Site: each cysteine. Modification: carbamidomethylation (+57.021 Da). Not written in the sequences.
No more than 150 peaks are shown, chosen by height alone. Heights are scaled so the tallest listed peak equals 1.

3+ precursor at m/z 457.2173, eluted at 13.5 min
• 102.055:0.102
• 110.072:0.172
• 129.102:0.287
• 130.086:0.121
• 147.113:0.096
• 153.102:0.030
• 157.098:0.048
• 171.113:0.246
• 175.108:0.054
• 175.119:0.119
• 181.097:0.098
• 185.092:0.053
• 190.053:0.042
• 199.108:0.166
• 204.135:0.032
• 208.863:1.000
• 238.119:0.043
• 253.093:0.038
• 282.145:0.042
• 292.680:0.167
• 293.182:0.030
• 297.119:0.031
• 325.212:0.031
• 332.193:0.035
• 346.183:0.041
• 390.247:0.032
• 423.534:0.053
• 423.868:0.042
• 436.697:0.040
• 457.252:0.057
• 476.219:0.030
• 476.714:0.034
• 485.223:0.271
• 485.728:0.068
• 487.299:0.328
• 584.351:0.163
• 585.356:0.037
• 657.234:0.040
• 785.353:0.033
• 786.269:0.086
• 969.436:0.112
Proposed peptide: TPTTPSSNHDGAGK, firm
Precursor mass error: +2.3 ppm | Bond coverage: 8 of 13 | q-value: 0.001 | Residues whose order the peaks leave open: S7-D10, G11-A12
Peak annotations: 129.102 (y1-H2O), 485.223 (y10²⁺), 171.113 (a2), 110.072 (imm H), 199.108 (b2), 130.086 (y1-NH3), 969.436 (y10), 181.097 (b2-H2O), 147.113 (y1), 485.728 (y10²⁺ M+1), 423.534 (y13³⁺), 282.145 (b3-H2O), 423.868 (y13³⁺ M+1), 436.697 (y9²⁺), 332.193 (y4), 476.714 (y10-NH3²⁺), 785.353 (y8), 204.135 (y2), 476.219 (y10-H2O²⁺)

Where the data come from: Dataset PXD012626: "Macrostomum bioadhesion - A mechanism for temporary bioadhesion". This one is from Macrostomum lignano. Conditions of this sample: strain: DV1; material: tail tissue; extract: deglycosylated. For digestion, trypsin was used. Fragment spectra were generated by HCD and measured on Q Exactive.